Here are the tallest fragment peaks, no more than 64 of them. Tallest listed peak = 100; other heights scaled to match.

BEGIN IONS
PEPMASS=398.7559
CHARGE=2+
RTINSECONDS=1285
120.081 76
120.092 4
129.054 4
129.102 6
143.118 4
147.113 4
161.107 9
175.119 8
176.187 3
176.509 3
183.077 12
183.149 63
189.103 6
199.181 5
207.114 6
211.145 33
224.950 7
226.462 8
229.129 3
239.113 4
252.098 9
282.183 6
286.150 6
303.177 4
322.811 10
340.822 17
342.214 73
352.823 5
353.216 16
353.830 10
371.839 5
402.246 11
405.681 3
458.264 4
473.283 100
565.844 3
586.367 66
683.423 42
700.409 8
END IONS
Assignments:
175.12 y1
303.18 y2
402.25 y3
473.28 y4
586.37 y5
683.42 y6
342.21 y6 2+
211.15 b2
286.15 y2-NH3
183.15 a2
282.18 PIA internal
Best candidate: LPIAVQR [99%]
Chemical formula: C36H65N11O9
Calculated monoisotopic mass: 795.4967 Da
Precursor error: +0.7 ppm
Backbone bonds with an ion: 6 of 6
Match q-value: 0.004
Residues the ladder does not order: none

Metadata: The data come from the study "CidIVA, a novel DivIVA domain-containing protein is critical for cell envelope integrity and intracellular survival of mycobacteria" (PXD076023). The sample: organism: Mycobacterium smegmatis; material: cell lysate immunoprecipitate; treatment: anti-FLAG pull-down; time: 12 h growth. The digest was prepared with trypsin. Mass spectrometer: orbitrap. Fragmentation method: HCD.